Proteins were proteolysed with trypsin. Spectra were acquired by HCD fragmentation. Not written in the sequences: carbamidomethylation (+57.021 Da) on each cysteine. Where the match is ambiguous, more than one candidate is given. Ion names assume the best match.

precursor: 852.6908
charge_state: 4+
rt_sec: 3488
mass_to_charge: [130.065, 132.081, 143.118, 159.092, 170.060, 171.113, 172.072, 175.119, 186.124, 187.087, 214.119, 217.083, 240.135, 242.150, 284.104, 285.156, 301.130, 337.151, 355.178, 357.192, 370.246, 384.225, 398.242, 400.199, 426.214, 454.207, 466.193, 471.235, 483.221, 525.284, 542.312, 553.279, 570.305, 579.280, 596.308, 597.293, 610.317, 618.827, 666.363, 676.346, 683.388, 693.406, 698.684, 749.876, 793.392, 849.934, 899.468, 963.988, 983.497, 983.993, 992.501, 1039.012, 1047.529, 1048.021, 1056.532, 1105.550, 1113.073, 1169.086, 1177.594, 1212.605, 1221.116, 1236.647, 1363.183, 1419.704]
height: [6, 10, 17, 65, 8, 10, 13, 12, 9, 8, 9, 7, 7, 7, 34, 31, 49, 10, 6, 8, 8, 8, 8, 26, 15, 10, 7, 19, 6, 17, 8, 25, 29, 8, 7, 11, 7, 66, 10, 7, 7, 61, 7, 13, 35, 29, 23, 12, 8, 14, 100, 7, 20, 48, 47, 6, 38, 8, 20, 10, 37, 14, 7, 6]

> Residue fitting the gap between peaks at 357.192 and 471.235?
The distance between the peaks is 114.043, which fits the residue mass of asparagine (N), 114.043.

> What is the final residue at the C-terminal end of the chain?
Arginine, R.

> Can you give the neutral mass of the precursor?
3406.734 Da, calculated as (m/z − 1.00728) × 4.

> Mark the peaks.
175.12 y1, 693.41 y5, 1236.65 y10, 618.83 y10^2, 676.35 y11^2, 749.88 y12^2, 793.39 y13^2, 849.93 y14^2, 899.47 y15^2, 963.99 y16^2, 992.50 y17^2, 1056.53 y18^2, 1113.07 y19^2, 1177.59 y20^2, 1221.12 y21^2, 1363.18 y24^2, 171.11 b2, 357.19 b3, 471.24 b4, 570.31 b5, 683.39 b6, 610.32 y10-17^2, 983.50 y17-18^2, 983.99 y17-17^2, 1047.53 y18-18^2, 1048.02 y18-17^2, 1169.09 y20-17^2, 1212.61 y21-17^2, 454.21 b4-17, 553.28 b5-17, 666.36 b6-17, 143.12 a2, 542.31 a5, 172.07 internal-GN, 186.12 internal-NV-28, 214.12 internal-NV, 217.08 internal-SE, 242.15 internal-IQ, 285.16 internal-LGN, 301.13 internal-WN, 384.23 internal-NVLG, 398.24 internal-LGNL, 400.20 internal-VWN, 159.09 imm. W

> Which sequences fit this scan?
AVWNVLGNLSEIQGEVLSFDGNRTDKNYIR (0.99)

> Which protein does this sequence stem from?
BAG family molecular chaperone regulator 5 (BAG5, Q9UL15), residues 368 to 397.

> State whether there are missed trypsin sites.
Yes: after R23 and K26 (2 in all).

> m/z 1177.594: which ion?
Peak m/z 1177.594 -> y20^2: the last 20 residues (EIQGEVLSFDGNRTDKNYIR), charge 2+.

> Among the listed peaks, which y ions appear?
y1, y5, y10, y11, y12, y13, y14, y15, y16, y17, y18, y19, y20, y21 and y24.